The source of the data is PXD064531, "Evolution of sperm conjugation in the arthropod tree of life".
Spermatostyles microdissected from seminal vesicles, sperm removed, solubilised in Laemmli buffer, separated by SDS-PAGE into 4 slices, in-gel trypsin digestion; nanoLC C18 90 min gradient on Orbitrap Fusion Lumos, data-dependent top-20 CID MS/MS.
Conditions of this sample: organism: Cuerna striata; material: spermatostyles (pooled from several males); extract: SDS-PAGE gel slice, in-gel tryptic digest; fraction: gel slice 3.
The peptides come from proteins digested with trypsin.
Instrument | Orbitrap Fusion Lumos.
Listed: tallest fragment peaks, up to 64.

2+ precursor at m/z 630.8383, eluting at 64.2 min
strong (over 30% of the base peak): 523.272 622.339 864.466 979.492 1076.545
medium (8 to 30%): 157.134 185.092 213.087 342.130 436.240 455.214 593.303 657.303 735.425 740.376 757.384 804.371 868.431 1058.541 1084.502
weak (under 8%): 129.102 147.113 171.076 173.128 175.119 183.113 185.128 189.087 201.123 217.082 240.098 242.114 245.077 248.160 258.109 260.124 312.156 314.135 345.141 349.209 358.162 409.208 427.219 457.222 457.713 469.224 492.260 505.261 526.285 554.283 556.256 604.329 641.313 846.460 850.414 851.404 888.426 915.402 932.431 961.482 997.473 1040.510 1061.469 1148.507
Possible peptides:
* ALPDELVSSTTK 0.99
Modified residues: none
Theoretical neutral mass: 1259.6609 Da
Share of listed intensity explained: 73%
Bond coverage: 10 of 11
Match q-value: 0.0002
Measured neutral mass: 1259.662 Da
Ion assignments: 129.102: y1-H2O; 147.113: y1; 157.134: a2; 171.076: int. ST-H2O; 185.092: int. PD-CO; 185.128: b2; 189.087: int. ST; 213.087: int. PD; 217.082: int. DE-CO; 245.077: int. DE; 248.160: y2; 342.130: int. PDE; 349.209: y3; 358.162: int. DEL; 436.240: y4; 455.214: int. LPDE; 505.261: y5-H2O; 523.272: y5; 554.283: int. PDELV; 604.329: y6-H2O; 622.339: y6; 641.313: int. PDELVS; 735.425: y7; 846.460: y8-H2O; 864.466: y8; 961.482: y9-H2O; 979.492: y9; 1058.541: y10-H2O; 1076.545: y10
Probably co-isolated: ISEQFTSM[Oxidation]FR [z=2] - 175.119: y1; 201.123: b2; 469.224: y3; 556.256: y4; 657.303: y5; 804.371: y6; 932.431: y7; 1061.469: y8; 1148.507: y9